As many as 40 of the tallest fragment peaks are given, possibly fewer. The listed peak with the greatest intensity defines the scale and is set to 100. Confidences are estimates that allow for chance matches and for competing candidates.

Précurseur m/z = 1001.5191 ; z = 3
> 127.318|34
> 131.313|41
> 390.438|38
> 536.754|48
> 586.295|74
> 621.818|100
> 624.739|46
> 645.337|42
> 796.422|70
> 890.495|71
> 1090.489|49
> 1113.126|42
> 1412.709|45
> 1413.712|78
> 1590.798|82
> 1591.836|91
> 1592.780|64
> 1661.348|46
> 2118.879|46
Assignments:
- b10++, 536.75
- b11++, 586.30
- b12++, 621.82
- y8, 890.50
- b14, 1412.71
- y15, 1590.80
Possible sequences:
1) RLDGGMIEAEVAAVPFDINGGPGALVFMR	toss-up
Measured neutral mass: 3001.535 Da

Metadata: Sample conditions: material: cells; genotype: wild type; treatment: electron donor: ethanol; dose: 20 mM; medium: sulfate basal medium with cobalt and vitamin B12; time: mid-exponential phase. Protein digestion was performed with trypsin. Measured on Orbitrap Exploris 480 (HCD).